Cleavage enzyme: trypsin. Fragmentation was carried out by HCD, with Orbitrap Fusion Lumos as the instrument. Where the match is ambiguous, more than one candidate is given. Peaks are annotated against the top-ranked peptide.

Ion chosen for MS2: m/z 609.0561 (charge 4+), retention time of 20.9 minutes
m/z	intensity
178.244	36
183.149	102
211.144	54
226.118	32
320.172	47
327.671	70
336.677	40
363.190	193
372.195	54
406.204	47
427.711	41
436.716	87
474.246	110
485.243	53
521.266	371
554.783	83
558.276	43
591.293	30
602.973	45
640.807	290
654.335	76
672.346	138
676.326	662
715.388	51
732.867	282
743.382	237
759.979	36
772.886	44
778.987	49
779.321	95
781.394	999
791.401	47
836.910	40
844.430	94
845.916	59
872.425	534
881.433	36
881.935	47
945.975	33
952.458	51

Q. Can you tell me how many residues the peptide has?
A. A total of 24 residues.

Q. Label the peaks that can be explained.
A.
- int(PL-CO), 183.149
- int(PL), 211.144
- b2+, 320.172
- b6-H2O++, 327.671
- b6++, 336.677
- b7-H2O++, 363.190
- b7++, 372.195
- y4+, 406.204
- b8-H2O++, 427.711
- b8++, 436.716
- b4+, 474.246
- b9++, 485.243
- y16+++, 521.266
- y11++, 554.783
- y13++, 640.807
- b6-H2O+, 654.335
- b6+, 672.346
- y14++, 676.326
- a7+, 715.388
- y15++, 732.867
- b7+, 743.382
- y16-NH3++, 772.886
- y16++, 781.394
- y17-H2O++, 836.910
- a8+, 844.430
- y17++, 845.916
- b8+, 872.425
- y18++, 881.433
- y18++ isotope, 881.935
- b19++, 945.975
- y10+, 952.458

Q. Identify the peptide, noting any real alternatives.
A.
1. RYPGPTAEPLAGDRPPTGGHSSGR: very strong, 99%